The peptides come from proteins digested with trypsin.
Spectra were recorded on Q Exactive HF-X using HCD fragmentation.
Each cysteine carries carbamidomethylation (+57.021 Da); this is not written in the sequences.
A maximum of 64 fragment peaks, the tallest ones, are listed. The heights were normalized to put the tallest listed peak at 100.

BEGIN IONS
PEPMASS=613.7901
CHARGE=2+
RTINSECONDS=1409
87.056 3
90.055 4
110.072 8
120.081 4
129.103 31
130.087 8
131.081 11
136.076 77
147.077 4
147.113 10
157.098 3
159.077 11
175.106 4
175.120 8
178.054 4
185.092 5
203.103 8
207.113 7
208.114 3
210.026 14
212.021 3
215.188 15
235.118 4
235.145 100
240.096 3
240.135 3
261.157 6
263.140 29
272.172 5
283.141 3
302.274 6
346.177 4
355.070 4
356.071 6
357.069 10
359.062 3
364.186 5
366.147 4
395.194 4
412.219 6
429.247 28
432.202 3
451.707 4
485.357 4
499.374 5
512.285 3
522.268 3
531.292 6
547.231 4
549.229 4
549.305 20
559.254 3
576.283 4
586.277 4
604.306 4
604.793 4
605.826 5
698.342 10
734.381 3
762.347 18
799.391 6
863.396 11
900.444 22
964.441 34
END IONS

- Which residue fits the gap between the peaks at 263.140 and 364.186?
  gap=101.046; residue=threonine (T); residue mass=101.048

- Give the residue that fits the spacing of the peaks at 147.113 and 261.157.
  A gap of 114.044 fits asparagine (N), residue mass 114.043.

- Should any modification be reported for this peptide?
  Yes, oxidation on M7.

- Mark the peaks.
  87.06: immonium N
129.10: y1-H2O
130.09: y1-NH3
131.08: int. TG-CO
136.08: immonium Y
147.11: y1
159.08: int. TG
185.09: int. TT-H2O
203.10: int. TT
235.15: a2
261.16: y2
263.14: b2
283.14: int. PAN
346.18: b3-H2O
364.19: b3
412.22: y4-NH3
429.25: y4
432.20: y8²⁺
512.29: y5-CH4SO
559.25: y5-NH3
576.28: y5
762.35: y7
799.39: y8-CH4SO
863.40: y8
900.44: y9-CH4SO
964.44: y9

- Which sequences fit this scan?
  YVTTGEM[Oxidation]PANK
Reliability: secure

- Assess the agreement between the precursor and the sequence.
  The expected m/z is 613.7897, making the error +0.6 ppm.

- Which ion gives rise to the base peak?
  m/z: 235.145 | Ion: a2 | Description: the first 2 residues (YV), charge 1+, minus CO